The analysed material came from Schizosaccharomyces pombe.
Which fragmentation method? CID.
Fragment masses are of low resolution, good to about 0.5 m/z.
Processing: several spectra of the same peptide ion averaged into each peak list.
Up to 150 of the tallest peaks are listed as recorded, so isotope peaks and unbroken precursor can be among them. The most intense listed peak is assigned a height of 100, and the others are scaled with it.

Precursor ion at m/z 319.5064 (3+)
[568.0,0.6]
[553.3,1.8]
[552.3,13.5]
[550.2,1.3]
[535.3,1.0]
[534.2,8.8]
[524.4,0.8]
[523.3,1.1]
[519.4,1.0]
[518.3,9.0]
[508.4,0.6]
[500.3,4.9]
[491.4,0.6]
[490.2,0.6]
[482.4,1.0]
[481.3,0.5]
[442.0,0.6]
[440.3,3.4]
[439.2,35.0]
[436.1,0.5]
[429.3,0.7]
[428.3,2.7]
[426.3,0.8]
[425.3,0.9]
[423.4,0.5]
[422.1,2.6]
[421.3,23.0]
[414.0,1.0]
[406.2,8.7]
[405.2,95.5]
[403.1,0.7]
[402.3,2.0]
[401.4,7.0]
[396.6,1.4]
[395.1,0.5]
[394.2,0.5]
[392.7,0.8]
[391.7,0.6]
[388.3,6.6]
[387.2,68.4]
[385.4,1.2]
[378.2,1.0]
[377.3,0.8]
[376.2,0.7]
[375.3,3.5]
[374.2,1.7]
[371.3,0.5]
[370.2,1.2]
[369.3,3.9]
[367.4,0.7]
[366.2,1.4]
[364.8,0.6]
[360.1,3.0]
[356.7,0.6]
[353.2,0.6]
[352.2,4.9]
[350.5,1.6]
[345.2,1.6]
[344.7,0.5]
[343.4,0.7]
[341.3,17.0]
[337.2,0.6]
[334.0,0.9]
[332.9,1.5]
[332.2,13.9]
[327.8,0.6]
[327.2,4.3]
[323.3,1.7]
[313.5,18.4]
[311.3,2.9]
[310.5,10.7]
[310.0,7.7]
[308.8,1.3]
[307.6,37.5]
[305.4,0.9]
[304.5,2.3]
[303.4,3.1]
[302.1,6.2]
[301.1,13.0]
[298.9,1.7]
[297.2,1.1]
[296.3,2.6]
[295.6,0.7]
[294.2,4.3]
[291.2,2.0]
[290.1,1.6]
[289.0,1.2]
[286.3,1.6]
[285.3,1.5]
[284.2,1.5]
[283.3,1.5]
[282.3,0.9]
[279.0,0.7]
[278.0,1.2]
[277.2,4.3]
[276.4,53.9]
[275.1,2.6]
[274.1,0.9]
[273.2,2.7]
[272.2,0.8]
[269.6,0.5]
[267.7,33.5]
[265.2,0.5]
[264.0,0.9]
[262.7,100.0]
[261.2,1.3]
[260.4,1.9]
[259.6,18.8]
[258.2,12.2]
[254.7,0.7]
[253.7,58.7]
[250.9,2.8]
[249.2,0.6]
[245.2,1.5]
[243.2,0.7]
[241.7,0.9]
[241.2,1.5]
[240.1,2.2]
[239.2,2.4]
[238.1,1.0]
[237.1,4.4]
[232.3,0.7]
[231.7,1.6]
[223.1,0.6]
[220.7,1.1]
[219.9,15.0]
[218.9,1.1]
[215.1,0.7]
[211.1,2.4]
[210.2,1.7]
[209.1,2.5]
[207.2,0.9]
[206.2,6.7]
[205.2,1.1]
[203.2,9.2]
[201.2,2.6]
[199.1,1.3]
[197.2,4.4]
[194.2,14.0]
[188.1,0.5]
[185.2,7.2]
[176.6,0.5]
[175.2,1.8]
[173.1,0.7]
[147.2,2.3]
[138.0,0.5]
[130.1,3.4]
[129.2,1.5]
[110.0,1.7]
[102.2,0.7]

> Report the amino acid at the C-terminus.
Lysine, K.

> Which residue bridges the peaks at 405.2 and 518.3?
The separation is 113.1, consistent with leucine or isoleucine (L/I) at residue mass 113.1.

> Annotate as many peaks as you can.
m/z 147.2: y1
m/z 203.2: y3++
m/z 239.2: b2
m/z 258.2: y2-H2O
m/z 259.6: y4++
m/z 267.7: b5-H2O++
m/z 276.4: b5++ or y2
m/z 313.5: precursor-H2O+++
m/z 332.2: b6-H2O++
m/z 341.3: b6++
m/z 352.2: b3
m/z 353.2: b3 isotope
m/z 387.2: y3-H2O
m/z 388.3: y3-H2O isotope
m/z 405.2: y3
m/z 406.2: y3 isotope
m/z 428.3: y7++
m/z 439.2: b4
m/z 440.3: b4 isotope
m/z 518.3: y4
m/z 519.4: y4 isotope
m/z 552.3: b5
m/z 553.3: b5 isotope

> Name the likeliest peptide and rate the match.
THLSLEEK (firm, 99%)